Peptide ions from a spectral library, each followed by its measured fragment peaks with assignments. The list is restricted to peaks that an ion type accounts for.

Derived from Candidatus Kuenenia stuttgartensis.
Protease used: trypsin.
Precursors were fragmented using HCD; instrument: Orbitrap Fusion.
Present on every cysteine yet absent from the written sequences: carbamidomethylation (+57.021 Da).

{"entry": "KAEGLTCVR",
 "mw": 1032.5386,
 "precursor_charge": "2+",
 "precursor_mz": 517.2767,
 "mzs": [158.093,175.120,182.130,183.114,200.140,257.162,274.189,311.173,312.157,329.184,417.193,434.220,471.294,499.289,508.274,508.765,535.268,648.353,705.375,760.370,816.407,834.418,859.439,887.445,888.434,905.456],
 "intensities": [11,85,47,65,92,14,20,51,25,52,21,53,13,28,54,150,175,74,493,17,60,794,12,28,20,999],
 "assignment": ["y1-NH3","y1","b2-H2O","b2-NH3","b2","y2-NH3","y2","b3-H2O","b3-NH3","b3","y3-NH3","y3","a5","b5","p-H2O++","p-NH3++","y4","y5","y6","b7","y7-H2O","y7","b8","y8-H2O","y8-NH3","y8"]}
Conf.: 0.99

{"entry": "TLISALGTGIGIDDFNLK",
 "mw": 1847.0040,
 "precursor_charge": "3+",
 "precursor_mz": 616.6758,
 "mzs": [187.145,215.140,374.241,468.284,486.294,521.310,636.339,751.366,796.458,864.451,921.472,1091.578],
 "intensities": [732,420,95,114,101,181,185,808,119,163,999,117],
 "assignment": ["a2","b2","y3","b5-H2O","b5","y4","y5","y6","b9-H2O","y7","y8","y10"]}
Conf.: 0.99

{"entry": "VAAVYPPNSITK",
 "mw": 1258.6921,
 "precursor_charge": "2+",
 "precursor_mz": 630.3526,
 "mzs": [136.077,143.119,147.114,171.114,201.125,233.130,235.145,242.151,248.162,261.125,263.141,309.158,313.225,334.178,341.220,360.194,378.718,396.189,405.216,448.279,460.250,476.289,504.285,509.275,562.323,610.323,659.376,738.419,756.429,901.484,919.494,1018.563,1089.600,1160.638],
 "intensities": [105,128,12,242,11,23,31,460,15,19,28,13,134,56,92,38,104,16,88,15,35,27,16,42,13,28,130,46,999,24,484,71,89,20],
 "assignment": ["imm Y","a2","y1","b2","internal-SI","internal-YP-CO","internal-VY-CO","b3","y2","internal-YP","internal-VY","internal-PPN","a4","internal-AVY","b4","internal-VYP","y7++","internal-PPNS","internal-AAVY","y4","y8++","a5","b5","internal-PPNSI","y5","internal-PPNSIT","y6","y7-H2O","y7","y8-H2O","y8","y9","y10","y11"]}
Conf.: 0.99

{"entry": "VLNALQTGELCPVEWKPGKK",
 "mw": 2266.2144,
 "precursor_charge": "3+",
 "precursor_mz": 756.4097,
 "mzs": [129.103,133.044,158.093,159.093,185.166,186.088,213.161,228.136,242.151,283.178,299.173,326.173,327.205,370.246,398.242,429.284,534.817,557.380,614.832,640.349,743.461,764.407,814.931,869.956,870.449,872.504,878.961,926.499,935.503,971.022,1019.531,1028.043,1068.625,1228.658,1341.740,1527.806,1628.853],
 "intensities": [122,106,99,173,596,153,351,110,103,90,415,94,317,82,332,792,186,208,182,128,233,190,360,207,405,188,269,102,371,176,103,497,999,285,167,112,102],
 "assignment": ["y1-H2O","imm C(cam)","internal-NA-CO","imm W","a2","internal-NA","b2","internal-LN","internal-LQ","internal-KPG","internal-LNA","internal-PVE","b3","a4","b4","y4","y9++","y5","y10++","internal-PVEWK","y6","y13++","y14++","y15-H2O++","y15-NH3++","y7","y15++","b9","y16++","y17++","y18-NH3++","y18++","y9","y10","y11","y13","y14"]}
Conf.: 0.99

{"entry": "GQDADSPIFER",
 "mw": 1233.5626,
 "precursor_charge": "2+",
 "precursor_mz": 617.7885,
 "mzs": [158.093,159.077,169.062,175.120,183.150,186.088,187.073,211.144,244.094,283.105,284.089,301.116,302.100,304.163,315.131,331.189,344.158,354.143,355.127,372.153,389.133,434.206,451.232,469.170,470.154,557.185,564.317,580.276,644.344,661.371,730.392,731.374,748.403,845.419,863.430,916.459,934.468,1031.485,1049.496],
 "intensities": [38,22,336,122,18,412,41,15,32,24,186,237,23,71,14,29,28,13,71,30,21,39,167,17,21,15,41,39,32,604,29,16,837,29,616,24,439,64,999],
 "assignment": ["a2","internal-DA-CO","b2-NH3","y1","internal-PI-CO","b2","internal-DA","internal-PI","internal-QD","b3-H2O","b3-NH3","b3","internal-DAD","y2","internal-QDA","y5++","a4","b4-H2O","b4-NH3","b4","internal-DADS","y3-NH3","y3","b5-H2O","b5-NH3","b6-NH3","y4","y10-H2O++","y5-NH3","y5","y6-H2O","y6-NH3","y6","y7-H2O","y7","y8-H2O","y8","y9-H2O","y9"]}
Conf.: 0.99

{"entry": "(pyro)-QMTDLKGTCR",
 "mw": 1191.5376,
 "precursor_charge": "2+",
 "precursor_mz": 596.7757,
 "mzs": [175.120,243.081,302.649,311.162,344.129,367.704,425.218,436.199,441.146,459.156,475.742,493.221,587.774,621.317,734.402,849.431,950.477],
 "intensities": [102,87,54,95,107,394,87,73,165,298,116,999,157,591,171,103,54],
 "assignment": ["y1","b2","y5-NH3++","y5++","b3","y6++","y7++","y3","b4-H2O","b4","y8++","y4","p-H2O++","y5","y6","y7","y8"]}
Conf.: 0.99